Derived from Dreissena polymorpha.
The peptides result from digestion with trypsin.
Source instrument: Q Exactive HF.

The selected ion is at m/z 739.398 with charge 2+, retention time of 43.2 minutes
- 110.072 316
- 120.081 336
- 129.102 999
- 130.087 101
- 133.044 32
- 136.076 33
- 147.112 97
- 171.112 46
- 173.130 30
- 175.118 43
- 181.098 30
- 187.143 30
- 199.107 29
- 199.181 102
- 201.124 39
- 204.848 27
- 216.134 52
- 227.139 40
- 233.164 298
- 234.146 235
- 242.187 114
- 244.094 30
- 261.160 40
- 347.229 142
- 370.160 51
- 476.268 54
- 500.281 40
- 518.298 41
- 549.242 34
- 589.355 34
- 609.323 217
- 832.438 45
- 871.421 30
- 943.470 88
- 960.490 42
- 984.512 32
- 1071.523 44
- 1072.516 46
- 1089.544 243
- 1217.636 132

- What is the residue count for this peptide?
  The peptide has 12 residues.

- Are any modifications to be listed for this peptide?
  No reportable modification.

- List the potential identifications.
  FLKEQNELELSK
P(correct): 0.99

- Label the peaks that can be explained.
  - imm. F, 120.081
- y1-H2O, 129.102
- y1-NH3, 130.087
- y1, 147.112
- int. LS-CO, 173.130
- int. LS, 201.124
- y2-H2O, 216.134
- a2, 233.164
- y2, 234.146
- int. LK, 242.187
- int. NE, 244.094
- b2, 261.160
- y3, 347.229
- y4, 476.268
- b4, 518.298
- y5, 589.355
- y10++, 609.323
- y7, 832.438
- y8-NH3, 943.470
- b8-H2O, 984.512
- y9-H2O, 1071.523
- y9-NH3, 1072.516
- y9, 1089.544
- y10, 1217.636

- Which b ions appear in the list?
  b2 and b4.